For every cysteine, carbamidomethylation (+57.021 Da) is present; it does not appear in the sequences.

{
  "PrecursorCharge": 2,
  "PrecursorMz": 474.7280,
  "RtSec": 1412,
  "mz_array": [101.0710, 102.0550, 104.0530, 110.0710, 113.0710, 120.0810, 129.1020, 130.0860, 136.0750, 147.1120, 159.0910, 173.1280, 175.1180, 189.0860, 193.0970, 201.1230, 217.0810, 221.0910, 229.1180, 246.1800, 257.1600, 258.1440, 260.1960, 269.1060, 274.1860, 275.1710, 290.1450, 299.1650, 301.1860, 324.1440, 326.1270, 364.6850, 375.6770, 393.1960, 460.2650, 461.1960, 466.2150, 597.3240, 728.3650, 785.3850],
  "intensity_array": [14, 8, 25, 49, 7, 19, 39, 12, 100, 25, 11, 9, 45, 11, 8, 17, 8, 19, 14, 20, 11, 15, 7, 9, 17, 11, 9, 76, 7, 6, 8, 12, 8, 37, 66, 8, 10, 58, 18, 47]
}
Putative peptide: YGMHWVR [99%]
Elemental formula: C44H61N13O9S
Precursor error: -2.3 ppm
Backbone bonds with an ion: 6 of 6
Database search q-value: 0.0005
Specificity: one end was not made by the enzyme
Assigned peaks:
M immonium	104.05
H immonium	110.07
Y immonium	136.08
W immonium	159.09
y1	175.12
a2	193.10
b2	221.09
y2-NH3	257.16
internal MH	269.11
y2	274.19
y4 2+	299.17
internal HW	324.14
internal GMH	326.13
y5 2+	364.69
y6 2+	393.20
y3	460.27
parent-NH3 2+	466.22
y4	597.32
y5	728.37
y6	785.39

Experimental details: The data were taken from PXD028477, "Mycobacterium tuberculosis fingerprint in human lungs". The study covers Homo sapiens and Mycobacterium tuberculosis H37Rv. EBC lyophilised; 35 µg protein in 5% SDS, TCEP/chloroacetamide, S-Trap trypsin digestion; nanoLC C18 50 cm, 60 min gradient, Q Exactive HF-X DDA top12 HCD; Mascot search against human and M. tuberculosis H37Rv. Experimental condition: material: exhaled breath condensate; extract: total protein, trypsin digest. The protease here was trypsin. The mass spectrometer was Q Exactive HF-X.